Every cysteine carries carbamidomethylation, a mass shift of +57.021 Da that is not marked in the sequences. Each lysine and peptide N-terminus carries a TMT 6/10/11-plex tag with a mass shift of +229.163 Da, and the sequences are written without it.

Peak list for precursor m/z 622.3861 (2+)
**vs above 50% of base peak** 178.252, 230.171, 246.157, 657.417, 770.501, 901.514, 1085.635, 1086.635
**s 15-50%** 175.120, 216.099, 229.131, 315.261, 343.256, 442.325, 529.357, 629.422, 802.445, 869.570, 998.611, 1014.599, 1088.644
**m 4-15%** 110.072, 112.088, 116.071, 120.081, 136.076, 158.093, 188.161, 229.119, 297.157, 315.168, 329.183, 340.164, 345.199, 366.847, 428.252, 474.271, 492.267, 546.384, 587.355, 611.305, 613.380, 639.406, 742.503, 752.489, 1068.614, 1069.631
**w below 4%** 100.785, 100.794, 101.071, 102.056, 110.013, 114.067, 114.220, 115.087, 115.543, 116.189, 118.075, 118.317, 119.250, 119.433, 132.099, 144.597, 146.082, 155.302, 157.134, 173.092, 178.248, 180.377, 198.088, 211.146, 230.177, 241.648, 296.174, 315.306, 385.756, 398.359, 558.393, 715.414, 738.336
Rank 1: IVSQIVEAR
Probability correct: 99%
Mods: only the fixed ones; Elemental formula: C52[13C]4H99N14[15N]O16; Theoretical neutral mass: 1242.7499 Da; Error: +6.2 ppm; Matched intensity: 64%; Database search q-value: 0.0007; Observed mass: 1242.758 Da; Order not shown by the fragments: none
Explained peaks:
* 101.07 = Imm-Q
* 102.06 = Imm-E
* 112.09 = Imm-R-NH3
* 158.09 = y1-NH3
* 175.12 = y1
* 198.09 = internal SQ-H2O
* 216.10 = internal SQ
* 229.12 = internal VE
* 229.13 = y2-NH3
* 230.17 = cleaved tag
* 246.16 = y2
* 297.16 = internal VSQ-H2O
* 315.17 = internal VSQ
* 315.26 = a1
* 329.18 = internal SQI
* 343.26 = b1
* 428.25 = internal VSQI
* 442.33 = b2
* 474.27 = y4
* 529.36 = b3
* 587.36 = y5
* 613.38 = p-H2O(2+)
* 629.42 = a4
* 639.41 = b4-H2O
* 657.42 = b4
* 715.41 = y6
* 742.50 = a5
* 752.49 = b5-H2O
* 770.50 = b5
* 802.45 = y7
* 869.57 = b6
* 901.51 = y8
* 998.61 = b7

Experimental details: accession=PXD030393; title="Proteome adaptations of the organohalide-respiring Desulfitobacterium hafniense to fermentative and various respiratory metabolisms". Organism of origin: Desulfitobacterium hafniense DCB-2. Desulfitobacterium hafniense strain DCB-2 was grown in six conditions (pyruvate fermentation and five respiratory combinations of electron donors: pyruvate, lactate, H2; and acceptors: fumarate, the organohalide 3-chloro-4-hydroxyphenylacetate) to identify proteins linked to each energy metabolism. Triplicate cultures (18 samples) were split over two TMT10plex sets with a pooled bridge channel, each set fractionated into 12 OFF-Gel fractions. The sample: strain: DCB-2; material: cells; extract: OFF-Gel peptide fraction; fraction: 08. enzyme=trypsin. The fragmentation method was HCD, and the measurements were made on Orbitrap Fusion Lumos.